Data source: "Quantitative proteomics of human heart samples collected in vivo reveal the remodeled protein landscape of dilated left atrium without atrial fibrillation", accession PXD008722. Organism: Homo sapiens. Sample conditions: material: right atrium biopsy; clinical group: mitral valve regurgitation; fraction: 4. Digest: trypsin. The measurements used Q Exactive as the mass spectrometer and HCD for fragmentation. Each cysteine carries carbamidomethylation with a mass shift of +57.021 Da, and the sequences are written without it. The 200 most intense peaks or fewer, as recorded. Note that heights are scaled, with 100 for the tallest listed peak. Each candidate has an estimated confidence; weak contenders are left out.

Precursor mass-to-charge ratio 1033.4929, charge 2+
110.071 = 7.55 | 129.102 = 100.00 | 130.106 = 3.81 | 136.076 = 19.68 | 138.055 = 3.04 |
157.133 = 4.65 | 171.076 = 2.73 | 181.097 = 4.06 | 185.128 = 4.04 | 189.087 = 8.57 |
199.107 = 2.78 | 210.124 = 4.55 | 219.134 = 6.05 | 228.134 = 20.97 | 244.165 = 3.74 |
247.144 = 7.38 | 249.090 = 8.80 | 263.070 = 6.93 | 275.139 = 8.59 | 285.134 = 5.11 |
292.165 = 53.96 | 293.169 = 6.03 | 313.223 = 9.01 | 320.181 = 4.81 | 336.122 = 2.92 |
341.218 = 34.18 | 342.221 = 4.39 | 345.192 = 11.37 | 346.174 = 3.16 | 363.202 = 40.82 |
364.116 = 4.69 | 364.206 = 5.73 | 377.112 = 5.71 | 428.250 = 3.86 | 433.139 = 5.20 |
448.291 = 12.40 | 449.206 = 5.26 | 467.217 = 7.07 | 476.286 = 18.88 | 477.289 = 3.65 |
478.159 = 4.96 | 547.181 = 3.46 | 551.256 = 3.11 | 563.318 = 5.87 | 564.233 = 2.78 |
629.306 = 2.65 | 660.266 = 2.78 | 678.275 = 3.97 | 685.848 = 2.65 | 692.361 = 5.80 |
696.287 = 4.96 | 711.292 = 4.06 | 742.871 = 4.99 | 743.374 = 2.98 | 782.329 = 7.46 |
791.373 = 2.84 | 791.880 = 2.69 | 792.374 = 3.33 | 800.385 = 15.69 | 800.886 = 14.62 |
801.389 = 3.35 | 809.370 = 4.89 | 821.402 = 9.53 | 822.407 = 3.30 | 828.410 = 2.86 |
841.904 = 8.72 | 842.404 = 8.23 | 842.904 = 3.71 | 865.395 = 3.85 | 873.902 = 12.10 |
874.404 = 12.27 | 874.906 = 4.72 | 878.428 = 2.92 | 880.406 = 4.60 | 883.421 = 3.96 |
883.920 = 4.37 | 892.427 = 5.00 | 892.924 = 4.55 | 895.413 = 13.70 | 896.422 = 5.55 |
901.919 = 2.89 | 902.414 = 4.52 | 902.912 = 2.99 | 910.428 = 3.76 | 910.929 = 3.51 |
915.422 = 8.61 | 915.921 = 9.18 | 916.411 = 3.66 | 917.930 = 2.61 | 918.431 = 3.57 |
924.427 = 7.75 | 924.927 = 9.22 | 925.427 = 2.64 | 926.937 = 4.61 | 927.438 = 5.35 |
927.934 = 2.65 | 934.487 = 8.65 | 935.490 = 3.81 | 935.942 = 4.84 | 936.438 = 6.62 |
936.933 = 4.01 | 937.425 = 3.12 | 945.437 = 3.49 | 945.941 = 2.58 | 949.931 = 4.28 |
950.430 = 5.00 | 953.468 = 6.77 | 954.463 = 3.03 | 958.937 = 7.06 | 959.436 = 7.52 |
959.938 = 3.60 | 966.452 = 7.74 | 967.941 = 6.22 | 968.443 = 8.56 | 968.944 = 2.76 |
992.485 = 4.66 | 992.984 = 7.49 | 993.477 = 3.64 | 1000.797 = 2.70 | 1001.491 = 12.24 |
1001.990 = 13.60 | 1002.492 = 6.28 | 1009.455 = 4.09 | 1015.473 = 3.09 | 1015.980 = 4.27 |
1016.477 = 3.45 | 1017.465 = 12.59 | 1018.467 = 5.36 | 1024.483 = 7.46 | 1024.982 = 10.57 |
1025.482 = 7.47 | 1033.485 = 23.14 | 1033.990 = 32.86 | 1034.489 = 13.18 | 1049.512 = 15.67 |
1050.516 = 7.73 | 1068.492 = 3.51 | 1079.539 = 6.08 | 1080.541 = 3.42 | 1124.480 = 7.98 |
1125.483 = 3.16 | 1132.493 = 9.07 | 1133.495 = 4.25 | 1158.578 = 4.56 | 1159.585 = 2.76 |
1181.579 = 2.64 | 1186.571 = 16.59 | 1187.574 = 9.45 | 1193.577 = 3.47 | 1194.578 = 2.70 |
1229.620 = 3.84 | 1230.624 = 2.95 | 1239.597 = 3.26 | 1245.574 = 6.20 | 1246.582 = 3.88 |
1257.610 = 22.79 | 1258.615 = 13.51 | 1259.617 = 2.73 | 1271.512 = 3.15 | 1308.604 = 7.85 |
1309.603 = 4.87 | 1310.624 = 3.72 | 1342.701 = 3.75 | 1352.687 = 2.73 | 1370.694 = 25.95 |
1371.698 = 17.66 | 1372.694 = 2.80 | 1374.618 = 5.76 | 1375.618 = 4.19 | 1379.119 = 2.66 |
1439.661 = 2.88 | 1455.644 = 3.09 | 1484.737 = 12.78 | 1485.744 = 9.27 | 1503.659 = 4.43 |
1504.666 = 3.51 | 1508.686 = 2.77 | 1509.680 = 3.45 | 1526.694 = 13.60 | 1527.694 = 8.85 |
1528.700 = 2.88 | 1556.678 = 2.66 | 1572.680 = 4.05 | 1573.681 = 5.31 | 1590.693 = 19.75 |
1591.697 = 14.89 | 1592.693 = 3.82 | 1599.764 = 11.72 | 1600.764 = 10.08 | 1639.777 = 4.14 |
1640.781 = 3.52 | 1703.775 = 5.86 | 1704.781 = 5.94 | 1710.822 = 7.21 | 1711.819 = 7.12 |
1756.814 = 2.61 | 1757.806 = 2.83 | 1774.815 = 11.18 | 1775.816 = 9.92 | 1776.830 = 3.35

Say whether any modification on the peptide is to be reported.
Yes, record oxidation on M15.

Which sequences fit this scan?
YKAISEELDHALNDM[+15.9949]TSI 99%

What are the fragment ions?
m/z 110.07: immonium H
m/z 136.08: immonium Y
m/z 157.13: internal AI-CO
m/z 171.08: internal TS-H2O
m/z 185.13: internal AI
m/z 189.09: internal TS
m/z 219.13: y2
m/z 228.13: internal LN
m/z 249.09: internal M[+15.9949]T
m/z 263.07: internal DM[+15.9949]
m/z 275.14: b2-NH3
m/z 292.17: b2
m/z 293.17: b2 isotope
m/z 313.22: internal KAI
m/z 320.18: y3
m/z 336.12: internal M[+15.9949]TS
m/z 345.19: b3-H2O
m/z 346.17: b3-NH3
m/z 363.20: b3
m/z 364.12: internal DM[+15.9949]T
m/z 364.21: b3 isotope
m/z 377.11: internal NDM[+15.9949]
m/z 448.29: a4
m/z 449.21: y4-H2O
m/z 467.22: y4
m/z 476.29: b4
m/z 477.29: b4 isotope
m/z 478.16: internal NDM[+15.9949]T
m/z 563.32: b5
m/z 564.23: y5-H2O
m/z 629.31: b11²⁺
m/z 678.28: y6-H2O
m/z 685.85: b12²⁺
m/z 692.36: b6
m/z 696.29: y6
m/z 742.87: b13²⁺
m/z 743.37: b13²⁺ isotope
m/z 800.39: b14²⁺
m/z 800.89: b14²⁺ isotope
m/z 801.39: b14²⁺ 2nd isotope
m/z 809.37: y7
m/z 821.40: b7
m/z 822.41: b7 isotope
m/z 865.40: b15-NH3²⁺
m/z 873.90: b15²⁺
m/z 874.40: b15²⁺ isotope
m/z 874.91: b15²⁺ 2nd isotope
m/z 880.41: y8
m/z 915.42: b16-H2O²⁺
m/z 915.92: b16-H2O²⁺ isotope
m/z 924.43: b16²⁺
m/z 924.93: b16²⁺ isotope
m/z 925.43: b16²⁺ 2nd isotope
m/z 934.49: b8
m/z 935.49: b8 isotope
m/z 953.47: y9-CH4SO
m/z 954.46: y9-CH4SO isotope
m/z 958.94: b17-H2O²⁺
m/z 959.44: b17-H2O²⁺ isotope
m/z 959.94: b17-H2O²⁺ 2nd isotope
m/z 967.94: b17²⁺
m/z 968.44: b17²⁺ isotope
m/z 968.94: b17²⁺ 2nd isotope
m/z 1001.49: precursor-CH4SO²⁺
m/z 1001.99: precursor-CH4SO²⁺ isotope
m/z 1002.49: precursor-CH4SO²⁺ 2nd isotope
m/z 1017.47: y9
m/z 1018.47: y9 isotope
m/z 1024.48: precursor-H2O²⁺
m/z 1024.98: precursor-NH3²⁺
m/z 1025.48: precursor-NH3²⁺ isotope
m/z 1033.49: precursor²⁺
m/z 1033.99: precursor²⁺ isotope
m/z 1034.49: precursor²⁺ 2nd isotope
m/z 1049.51: b9
m/z 1050.52: b9 isotope
m/z 1068.49: y10-CH4SO
m/z 1132.49: y10
m/z 1133.50: y10 isotope
m/z 1158.58: a10
m/z 1159.59: a10 isotope
m/z 1181.58: y11-CH4SO
m/z 1186.57: b10
m/z 1187.57: b10 isotope
m/z 1229.62: a11
m/z 1230.62: a11 isotope
m/z 1239.60: b11-H2O
m/z 1245.57: y11
m/z 1246.58: y11 isotope
m/z 1257.61: b11
m/z 1258.62: b11 isotope
m/z 1259.62: b11 2nd isotope
m/z 1310.62: y12-CH4SO
m/z 1342.70: a12
m/z 1352.69: b12-H2O
m/z 1370.69: b12
m/z 1371.70: b12 isotope
m/z 1372.69: b12 2nd isotope
m/z 1374.62: y12
m/z 1375.62: y12 isotope
m/z 1439.66: y13-CH4SO
m/z 1484.74: b13
m/z 1485.74: b13 isotope
m/z 1503.66: y13
m/z 1504.67: y13 isotope
m/z 1526.69: y14-CH4SO
m/z 1527.69: y14-CH4SO isotope
m/z 1528.70: y14-CH4SO 2nd isotope
m/z 1572.68: y14-H2O
m/z 1573.68: y14-H2O isotope
m/z 1590.69: y14
m/z 1591.70: y14 isotope
m/z 1592.69: y14 2nd isotope
m/z 1599.76: b14
m/z 1600.76: b14 isotope
m/z 1639.78: y15-CH4SO
m/z 1640.78: y15-CH4SO isotope
m/z 1703.78: y15
m/z 1704.78: y15 isotope
m/z 1710.82: y16-CH4SO
m/z 1711.82: y16-CH4SO isotope
m/z 1756.81: y16-H2O
m/z 1757.81: y16-H2O isotope
m/z 1774.82: y16
m/z 1775.82: y16 isotope
m/z 1776.83: y16 2nd isotope

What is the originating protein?
Tropomyosin alpha-3 chain (TPM3, P06753), residues 268 to 285 (shared; other genes: 1).

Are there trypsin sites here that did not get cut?
1 found, after K2.